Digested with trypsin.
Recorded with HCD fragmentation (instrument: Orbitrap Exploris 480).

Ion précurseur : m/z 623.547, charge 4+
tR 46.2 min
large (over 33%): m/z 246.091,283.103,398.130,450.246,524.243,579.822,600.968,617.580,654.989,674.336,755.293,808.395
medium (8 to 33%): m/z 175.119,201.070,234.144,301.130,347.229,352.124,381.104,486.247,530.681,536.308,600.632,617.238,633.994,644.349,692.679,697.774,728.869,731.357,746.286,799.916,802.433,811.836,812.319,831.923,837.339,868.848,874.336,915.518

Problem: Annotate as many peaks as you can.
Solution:
234.14  y2 +SK
347.23  y3 +L
674.34  y6 +PDD
802.43  y7 +K
915.52  y8 +I
536.31  y10^2 +GV
579.82  y11^2 +S
644.35  y12^2 +E
831.92  y15^2 +EM[Oxidation]V
600.63  y16^3 +H
654.99  y17^3 +Y
692.68  y18^3 +L
799.92  y15-CH4SO^2
283.10  b3-H2O
398.13  b4-H2O
812.32  b7-NH3
301.13  internal-YH
600.97  y16^3 isotope

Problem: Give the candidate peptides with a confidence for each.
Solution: EGNDLYHEM[Oxidation]VESGVIKPDDLSK
P(correct): 99%